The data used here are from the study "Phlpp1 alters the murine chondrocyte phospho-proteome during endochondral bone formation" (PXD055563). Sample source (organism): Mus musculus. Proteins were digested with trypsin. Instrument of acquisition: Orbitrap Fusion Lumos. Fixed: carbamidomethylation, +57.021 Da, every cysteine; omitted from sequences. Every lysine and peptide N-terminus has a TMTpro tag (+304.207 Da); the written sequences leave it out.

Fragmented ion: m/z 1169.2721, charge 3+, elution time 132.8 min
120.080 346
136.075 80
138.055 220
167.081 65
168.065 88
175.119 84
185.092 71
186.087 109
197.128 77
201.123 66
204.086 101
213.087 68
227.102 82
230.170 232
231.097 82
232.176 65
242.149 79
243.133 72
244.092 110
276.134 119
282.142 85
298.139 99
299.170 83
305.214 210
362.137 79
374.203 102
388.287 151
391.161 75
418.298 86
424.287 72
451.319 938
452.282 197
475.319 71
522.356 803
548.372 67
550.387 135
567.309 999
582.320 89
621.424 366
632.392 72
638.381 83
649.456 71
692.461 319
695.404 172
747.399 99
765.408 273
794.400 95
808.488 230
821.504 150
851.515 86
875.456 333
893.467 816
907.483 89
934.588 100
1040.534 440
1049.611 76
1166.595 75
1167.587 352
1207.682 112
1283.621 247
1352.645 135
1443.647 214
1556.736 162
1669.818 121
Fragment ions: 567.309 (b2), 451.319 (y1), 893.467 (b5), 522.356 (y2), 1040.534 (b6), 621.424 (y3), 120.080 (imm(F)), 875.456 (b5-H2O), 692.461 (y4), 765.408 (b4), 1283.621 (b8), 1443.647 (b9), 305.214 (tag ion), 452.282 (b1), 1556.736 (b10), 821.504 (y5), 1669.818 (b11), 276.134 (int. QF), 1207.682 (y9), 244.092 (int. QD), 186.087 (int. QG), 934.588 (y6), 747.399 (b4-H2O), 299.170 (int. IQG), 231.097 (int. TE), 242.149 (int. IQ), 1049.611 (y7), 391.161 (int. FQD), 243.133 (int. LE), 424.287 (a1), 185.092 (int. DP-CO), 213.087 (int. DP)
Best hit: FDPTQFQDCIIQGLTETGTDLEAVAK
P(correct): 0.99
Modifications: only the fixed ones
Theoretical neutral mass: 3504.7943 Da
Explained intensity: 70%
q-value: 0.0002
Organism: Mus musculus